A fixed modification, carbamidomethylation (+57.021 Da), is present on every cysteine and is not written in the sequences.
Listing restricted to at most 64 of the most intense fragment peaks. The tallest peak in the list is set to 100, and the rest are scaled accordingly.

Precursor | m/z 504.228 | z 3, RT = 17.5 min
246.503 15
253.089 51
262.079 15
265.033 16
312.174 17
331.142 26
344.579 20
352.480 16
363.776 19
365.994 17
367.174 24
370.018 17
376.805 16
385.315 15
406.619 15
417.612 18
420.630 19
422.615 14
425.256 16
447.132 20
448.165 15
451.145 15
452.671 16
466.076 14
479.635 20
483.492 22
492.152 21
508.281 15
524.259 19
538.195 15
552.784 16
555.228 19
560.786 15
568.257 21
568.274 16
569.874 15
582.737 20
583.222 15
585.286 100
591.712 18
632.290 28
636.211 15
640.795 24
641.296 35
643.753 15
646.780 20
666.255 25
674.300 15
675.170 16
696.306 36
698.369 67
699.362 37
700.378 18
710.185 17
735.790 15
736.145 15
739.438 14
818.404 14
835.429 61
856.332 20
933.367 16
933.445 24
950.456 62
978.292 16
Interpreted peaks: 312.174 -> y2 | 331.142 -> int(CGI) | 425.256 -> y3 | 524.259 -> int(HICI) | 560.786 -> y9^2 | 568.257 -> y4-NH3 | 585.286 -> y4 | 632.290 -> y10-NH3^2 | 640.795 -> y10^2 | 641.296 -> y10^2 13C | 696.306 -> y11-H2O^2 | 698.369 -> y5 | 818.404 -> y6-NH3 | 835.429 -> y6 | 950.456 -> y7
Match: TECGIDHICIHR
Chance of being right: 99%
Chemical formula: C61H99N21O20S2
Calculated mass: 1509.6817 Da
Explained intensity: 38%
Backbone bonds with an ion: 8 of 11
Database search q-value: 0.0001

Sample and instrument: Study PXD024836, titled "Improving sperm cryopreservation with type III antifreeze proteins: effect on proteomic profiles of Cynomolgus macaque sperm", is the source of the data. Recorded for this sample: organism: Macaca fascicularis; material: sperm. Protease used: trypsin. Instrument of acquisition: timsTOF Pro.